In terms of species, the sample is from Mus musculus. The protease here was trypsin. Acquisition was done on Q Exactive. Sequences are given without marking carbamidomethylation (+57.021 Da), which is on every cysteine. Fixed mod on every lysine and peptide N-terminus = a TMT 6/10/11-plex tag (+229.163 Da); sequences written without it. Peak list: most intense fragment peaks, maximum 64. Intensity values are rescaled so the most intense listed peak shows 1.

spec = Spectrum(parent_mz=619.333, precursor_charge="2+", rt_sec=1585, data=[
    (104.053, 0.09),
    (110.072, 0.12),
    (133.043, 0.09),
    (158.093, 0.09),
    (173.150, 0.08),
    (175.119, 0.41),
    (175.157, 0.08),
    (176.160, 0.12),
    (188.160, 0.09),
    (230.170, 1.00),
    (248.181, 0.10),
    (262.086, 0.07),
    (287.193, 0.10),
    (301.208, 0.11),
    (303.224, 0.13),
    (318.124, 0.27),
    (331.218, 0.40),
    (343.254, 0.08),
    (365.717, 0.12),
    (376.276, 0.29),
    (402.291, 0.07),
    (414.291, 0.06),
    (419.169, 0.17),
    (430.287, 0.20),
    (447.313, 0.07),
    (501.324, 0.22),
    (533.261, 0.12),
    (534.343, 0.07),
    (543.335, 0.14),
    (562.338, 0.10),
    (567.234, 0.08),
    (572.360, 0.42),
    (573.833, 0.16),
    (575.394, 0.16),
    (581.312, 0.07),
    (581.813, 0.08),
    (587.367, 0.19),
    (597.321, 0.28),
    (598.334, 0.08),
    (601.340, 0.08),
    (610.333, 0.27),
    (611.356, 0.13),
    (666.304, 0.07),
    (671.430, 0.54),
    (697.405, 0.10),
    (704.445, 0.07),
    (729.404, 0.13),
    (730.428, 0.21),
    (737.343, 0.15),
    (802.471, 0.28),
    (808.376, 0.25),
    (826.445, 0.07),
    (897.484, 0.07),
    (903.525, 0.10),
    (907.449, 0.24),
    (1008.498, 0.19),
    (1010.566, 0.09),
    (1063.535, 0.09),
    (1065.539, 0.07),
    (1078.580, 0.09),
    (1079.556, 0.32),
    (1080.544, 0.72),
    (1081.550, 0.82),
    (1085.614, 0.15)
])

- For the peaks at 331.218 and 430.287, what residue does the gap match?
  A gap of 99.069 fits valine (V), residue mass 99.068.

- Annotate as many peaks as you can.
  immonium M 104.05, immonium C(cam) 133.04, y(1)-NH3 158.09, y(1) 175.12, whole tag 230.17, a(1) 303.22, y(2)-NH3 318.12, b(1) 331.22, a(2) 402.29, y(3)-NH3 419.17, b(2) 430.29, b(3) 501.32, y(4) 567.23, b(4) 572.36, p-H2O++ 610.33, y(5) 666.30, b(5) 671.43, y(6) 737.34, b(6) 802.47, y(7) 808.38, b(7) 903.53, y(8) 907.45

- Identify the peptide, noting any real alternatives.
  TVAAVMTCR (confident)

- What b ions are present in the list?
  b1, b2, b3, b4, b5, b6 and b7.

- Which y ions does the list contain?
  y1, y4, y5, y6, y7 and y8.

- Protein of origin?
  ER membrane protein complex subunit 1 (Emc1, Q8C7X2), residues 332 to 340.